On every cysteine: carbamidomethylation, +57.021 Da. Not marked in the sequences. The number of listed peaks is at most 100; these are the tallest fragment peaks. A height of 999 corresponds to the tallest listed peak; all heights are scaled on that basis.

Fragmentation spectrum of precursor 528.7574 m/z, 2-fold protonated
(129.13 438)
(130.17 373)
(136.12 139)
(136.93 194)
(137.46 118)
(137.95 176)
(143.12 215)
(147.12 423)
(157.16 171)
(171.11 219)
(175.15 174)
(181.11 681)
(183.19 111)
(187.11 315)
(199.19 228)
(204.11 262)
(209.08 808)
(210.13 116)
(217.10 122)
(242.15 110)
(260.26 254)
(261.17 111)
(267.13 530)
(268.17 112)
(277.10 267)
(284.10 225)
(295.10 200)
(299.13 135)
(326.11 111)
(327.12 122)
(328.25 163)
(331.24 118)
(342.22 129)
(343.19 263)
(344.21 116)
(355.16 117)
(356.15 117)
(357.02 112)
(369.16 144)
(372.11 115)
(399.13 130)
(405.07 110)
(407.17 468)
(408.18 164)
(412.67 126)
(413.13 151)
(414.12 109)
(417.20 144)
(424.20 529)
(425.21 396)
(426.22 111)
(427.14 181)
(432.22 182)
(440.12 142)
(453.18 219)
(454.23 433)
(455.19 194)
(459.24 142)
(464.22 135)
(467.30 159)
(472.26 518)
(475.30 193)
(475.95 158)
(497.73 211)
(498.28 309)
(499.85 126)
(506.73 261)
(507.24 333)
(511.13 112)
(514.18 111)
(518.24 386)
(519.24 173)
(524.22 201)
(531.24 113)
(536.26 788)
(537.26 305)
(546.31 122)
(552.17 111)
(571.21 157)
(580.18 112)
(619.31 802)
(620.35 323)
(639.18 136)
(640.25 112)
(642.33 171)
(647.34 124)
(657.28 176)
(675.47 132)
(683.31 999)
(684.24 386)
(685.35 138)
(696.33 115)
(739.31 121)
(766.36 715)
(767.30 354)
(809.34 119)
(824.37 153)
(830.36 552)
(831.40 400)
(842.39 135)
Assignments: {"129.13": "y1-H2O", "147.12": "y1", "209.08": "b2-H2O", "242.15": "y2-H2O", "260.26": "y2", "356.15": "b3-H2O", "407.17": "y3", "408.18": "y3+i", "536.26": "y4", "537.26": "y4+i", "683.31": "y5", "684.24": "y5+i", "830.36": "y6"}
Sequences that fit:
1. EPFFEM[Oxidation]LK [0.99]
Error: +0.5 ppm | Explained intensity: 24% | Organism: Trichodesmium erythraeum | Neutral mass: 1055.500 Da

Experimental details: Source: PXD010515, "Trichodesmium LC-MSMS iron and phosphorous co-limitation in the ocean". The sample originates from Trichodesmium erythraeum IMS101. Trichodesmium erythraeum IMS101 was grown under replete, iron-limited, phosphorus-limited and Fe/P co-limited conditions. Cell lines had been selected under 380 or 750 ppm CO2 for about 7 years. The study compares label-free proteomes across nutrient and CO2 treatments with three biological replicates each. Recorded for this sample: strain: IMS101. The proteins were cleaved with trypsin. MS/MS acquired on Orbitrap Fusion. Fragments were measured at unit resolution, so match them within 0.5 m/z.